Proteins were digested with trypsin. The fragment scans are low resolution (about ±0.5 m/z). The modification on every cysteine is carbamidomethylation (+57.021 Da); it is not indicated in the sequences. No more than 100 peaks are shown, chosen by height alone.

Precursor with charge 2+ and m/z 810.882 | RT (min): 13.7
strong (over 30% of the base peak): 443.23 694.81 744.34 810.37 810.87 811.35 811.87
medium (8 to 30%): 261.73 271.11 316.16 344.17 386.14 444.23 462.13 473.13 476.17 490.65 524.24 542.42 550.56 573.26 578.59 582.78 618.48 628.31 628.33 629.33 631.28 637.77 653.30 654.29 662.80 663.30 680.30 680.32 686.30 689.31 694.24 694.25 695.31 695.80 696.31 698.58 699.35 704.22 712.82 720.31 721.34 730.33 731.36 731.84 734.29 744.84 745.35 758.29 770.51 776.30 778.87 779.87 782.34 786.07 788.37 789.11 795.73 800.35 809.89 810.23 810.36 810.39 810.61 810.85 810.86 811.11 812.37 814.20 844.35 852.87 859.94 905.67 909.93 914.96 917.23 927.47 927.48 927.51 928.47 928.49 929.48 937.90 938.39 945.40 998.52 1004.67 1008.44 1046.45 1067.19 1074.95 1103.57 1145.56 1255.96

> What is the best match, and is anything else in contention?
TK[+114.0429]VGQAEVAM[+15.9949]QDVD [very strong]

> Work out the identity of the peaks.
- 316.16: a2
- 344.17: b2
- 443.23: b3
- 444.23: b3 isotope
- 476.17: y4
- 628.31: b5
- 694.25: y6
- 694.81: b12++
- 699.35: b6
- 744.34: b13++
- 776.30: y7-NH3
- 927.48: b8
- 998.52: b9
- 1145.56: b10

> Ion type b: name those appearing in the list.
b2, b3, b5, b6, b8, b9, b10, b12 and b13.

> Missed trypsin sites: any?
Zero missed sites.

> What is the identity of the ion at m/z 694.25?
You are looking at y6 at m/z 694.25, which corresponds to the last 6 residues (AMQDVD), charge 1+.